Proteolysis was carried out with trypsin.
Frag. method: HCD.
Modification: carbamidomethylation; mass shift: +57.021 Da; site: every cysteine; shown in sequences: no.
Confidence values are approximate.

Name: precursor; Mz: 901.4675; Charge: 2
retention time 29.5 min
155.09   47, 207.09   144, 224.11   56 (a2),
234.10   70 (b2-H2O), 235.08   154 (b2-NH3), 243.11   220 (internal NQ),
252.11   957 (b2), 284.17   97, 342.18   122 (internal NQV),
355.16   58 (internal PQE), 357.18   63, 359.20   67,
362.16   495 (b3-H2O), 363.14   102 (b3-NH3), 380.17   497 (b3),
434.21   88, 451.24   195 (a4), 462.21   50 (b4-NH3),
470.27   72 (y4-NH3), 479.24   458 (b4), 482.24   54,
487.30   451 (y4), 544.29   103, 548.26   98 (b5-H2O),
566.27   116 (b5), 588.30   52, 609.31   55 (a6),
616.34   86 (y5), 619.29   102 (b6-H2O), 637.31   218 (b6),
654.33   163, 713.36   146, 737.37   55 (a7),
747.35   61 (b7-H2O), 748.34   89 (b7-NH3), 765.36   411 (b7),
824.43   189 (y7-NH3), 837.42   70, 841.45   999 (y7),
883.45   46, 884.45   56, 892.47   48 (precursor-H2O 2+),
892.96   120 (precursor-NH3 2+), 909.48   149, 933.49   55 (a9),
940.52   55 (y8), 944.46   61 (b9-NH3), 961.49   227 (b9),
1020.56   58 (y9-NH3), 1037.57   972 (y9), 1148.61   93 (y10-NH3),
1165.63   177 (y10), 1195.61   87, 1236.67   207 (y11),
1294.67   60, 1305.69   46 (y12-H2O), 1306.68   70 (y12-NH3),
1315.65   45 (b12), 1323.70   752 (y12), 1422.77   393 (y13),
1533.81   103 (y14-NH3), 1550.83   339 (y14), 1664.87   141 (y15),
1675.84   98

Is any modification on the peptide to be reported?
No modification to report.

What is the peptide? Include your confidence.
HNQVSAQPVPQEPSRK (prob. 99%)